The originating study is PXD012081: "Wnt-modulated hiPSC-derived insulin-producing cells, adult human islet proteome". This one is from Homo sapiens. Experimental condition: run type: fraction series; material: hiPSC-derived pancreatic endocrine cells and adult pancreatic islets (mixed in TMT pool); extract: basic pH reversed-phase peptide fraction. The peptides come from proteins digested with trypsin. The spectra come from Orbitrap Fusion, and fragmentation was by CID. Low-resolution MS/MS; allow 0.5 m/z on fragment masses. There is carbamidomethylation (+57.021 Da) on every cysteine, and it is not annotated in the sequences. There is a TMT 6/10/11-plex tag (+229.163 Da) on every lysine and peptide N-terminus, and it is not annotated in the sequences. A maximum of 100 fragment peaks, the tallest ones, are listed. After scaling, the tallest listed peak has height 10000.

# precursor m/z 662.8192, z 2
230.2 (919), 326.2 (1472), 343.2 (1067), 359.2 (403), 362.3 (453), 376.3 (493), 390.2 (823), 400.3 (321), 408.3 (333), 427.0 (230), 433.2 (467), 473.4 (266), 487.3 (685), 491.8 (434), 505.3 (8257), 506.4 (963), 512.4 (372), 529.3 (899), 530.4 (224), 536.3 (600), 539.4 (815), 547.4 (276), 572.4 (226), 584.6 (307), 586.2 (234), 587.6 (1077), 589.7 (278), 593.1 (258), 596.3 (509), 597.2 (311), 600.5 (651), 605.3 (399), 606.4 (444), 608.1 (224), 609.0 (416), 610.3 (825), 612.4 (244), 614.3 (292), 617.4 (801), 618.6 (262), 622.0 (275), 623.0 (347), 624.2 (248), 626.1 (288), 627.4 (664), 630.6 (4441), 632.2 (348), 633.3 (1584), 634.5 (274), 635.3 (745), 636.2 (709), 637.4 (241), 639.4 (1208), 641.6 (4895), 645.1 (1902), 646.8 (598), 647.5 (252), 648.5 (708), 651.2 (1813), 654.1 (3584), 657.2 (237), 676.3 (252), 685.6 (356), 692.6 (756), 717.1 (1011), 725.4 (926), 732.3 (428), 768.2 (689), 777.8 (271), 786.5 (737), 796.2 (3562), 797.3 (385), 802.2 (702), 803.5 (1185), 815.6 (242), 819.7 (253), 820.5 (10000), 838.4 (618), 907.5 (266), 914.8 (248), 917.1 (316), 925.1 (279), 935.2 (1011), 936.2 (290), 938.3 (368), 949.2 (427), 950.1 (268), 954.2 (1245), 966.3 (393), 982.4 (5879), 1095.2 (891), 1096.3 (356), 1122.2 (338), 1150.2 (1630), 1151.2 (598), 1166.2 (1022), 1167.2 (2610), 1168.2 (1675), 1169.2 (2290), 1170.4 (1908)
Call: CDQYWPAR
P(correct): 0.99
Other contenders: none found
PTMs: only the fixed ones | Monoisotopic mass: 1323.6233 Da | Precursor mass error: +0.4 ppm | Backbone bonds with an ion: 5 of 7 | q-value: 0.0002 | Source protein: Receptor-type tyrosine-protein phosphatase F (PTPRF, P10586) | Position in protein: 1460-1467 | Precursor neutral mass: 1323.624 Da
Annotation: 326.2 y3-NH3 | 343.2 y3 | 362.3 a1 | 390.2 b1 | 487.3 b2-H2O | 505.3 b2 | 506.4 b2 M+1 | 529.3 y4 | 530.4 y4 M+1 | 605.3 a3 | 633.3 b3 | 654.1 prec-H2O^2 | 796.2 b4 | 797.3 b4 M+1 | 820.5 y6 | 935.2 y7 | 936.2 y7 M+1 | 982.4 b5